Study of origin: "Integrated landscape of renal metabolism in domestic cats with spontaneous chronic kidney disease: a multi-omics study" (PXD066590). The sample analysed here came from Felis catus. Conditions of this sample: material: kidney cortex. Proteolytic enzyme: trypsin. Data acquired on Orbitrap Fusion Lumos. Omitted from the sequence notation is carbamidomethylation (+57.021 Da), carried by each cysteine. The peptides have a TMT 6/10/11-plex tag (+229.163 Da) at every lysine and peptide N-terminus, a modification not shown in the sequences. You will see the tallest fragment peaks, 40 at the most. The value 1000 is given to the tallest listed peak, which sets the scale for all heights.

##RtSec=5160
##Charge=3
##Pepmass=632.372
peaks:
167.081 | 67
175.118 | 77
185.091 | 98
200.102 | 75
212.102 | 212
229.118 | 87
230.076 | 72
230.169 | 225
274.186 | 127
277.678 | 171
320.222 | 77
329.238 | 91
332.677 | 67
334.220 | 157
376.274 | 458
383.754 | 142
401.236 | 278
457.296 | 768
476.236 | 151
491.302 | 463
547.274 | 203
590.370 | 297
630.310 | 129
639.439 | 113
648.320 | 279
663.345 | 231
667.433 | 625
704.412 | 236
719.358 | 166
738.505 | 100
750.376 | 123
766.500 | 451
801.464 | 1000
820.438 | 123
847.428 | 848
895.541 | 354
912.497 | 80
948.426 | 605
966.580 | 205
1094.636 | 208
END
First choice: VQPLVEAQPNVDK
Confidence: confident, 99%
Could also be: none found
Mods: only the fixed ones
Theoretical neutral mass: 1894.0930 Da
Matched intensity: 62%
Protein's organism: Felis catus
Precursor neutral mass: 1894.094 Da
Labelled peaks: y5 = 801.464; b2 = 457.296; b4 = 667.433; y2 = 491.302; y1 = 376.274; b5 = 766.500; b6 = 895.541; y3 = 590.370; y5^2+ = 401.236; y4 = 704.412; tag ion = 230.169; int(PN) = 212.102; b8 = 1094.636; b7 = 966.580; a4 = 639.439; a5 = 738.505; b1 = 329.238; int(VE) = 229.118; y6-NH3 = 912.497; int(AQ) = 200.102